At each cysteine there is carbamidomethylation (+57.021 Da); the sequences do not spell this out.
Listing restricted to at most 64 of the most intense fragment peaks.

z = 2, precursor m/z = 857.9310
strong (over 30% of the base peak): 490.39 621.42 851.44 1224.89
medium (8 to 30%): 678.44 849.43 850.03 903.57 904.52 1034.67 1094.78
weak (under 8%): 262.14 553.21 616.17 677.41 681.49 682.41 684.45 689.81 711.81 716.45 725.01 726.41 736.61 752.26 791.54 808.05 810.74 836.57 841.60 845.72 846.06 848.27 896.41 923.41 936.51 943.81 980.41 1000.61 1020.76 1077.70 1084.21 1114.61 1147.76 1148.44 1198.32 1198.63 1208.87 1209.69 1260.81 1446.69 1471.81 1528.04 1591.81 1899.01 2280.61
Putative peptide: QVNILLENLGMPMSR
Match confidence: almost certain
PTMs: none
Share of listed intensity explained: 38%
Source protein: Acetyl-CoA decarbonylase/synthase complex, subunit delta (cdhD, A0A975B9A4)
Protein's organism: Desulfonema limicola
What each peak is:
ion	m/z
y2	262.14
y4	490.39
y5	621.42
y6	678.44
y7	791.54
y9	1034.67
y10	1147.76
y11	1260.81
b6	681.49
b7	810.74
b10	1094.78
b9-NH3	1020.76
b10-NH3	1077.70
b11-NH3	1208.87

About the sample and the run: Organism of origin: Desulfonema limicola str. Jadebusen. Experimental condition: strain: Jadebusen; material: cells; extract: whole-cell urea/thiourea lysate, tryptic in-solution digest (shotgun). The sample was digested using trypsin. Mass spectrometer: Bruker Daltonics amaZon series. The fragment scans are low resolution (about ±0.5 m/z).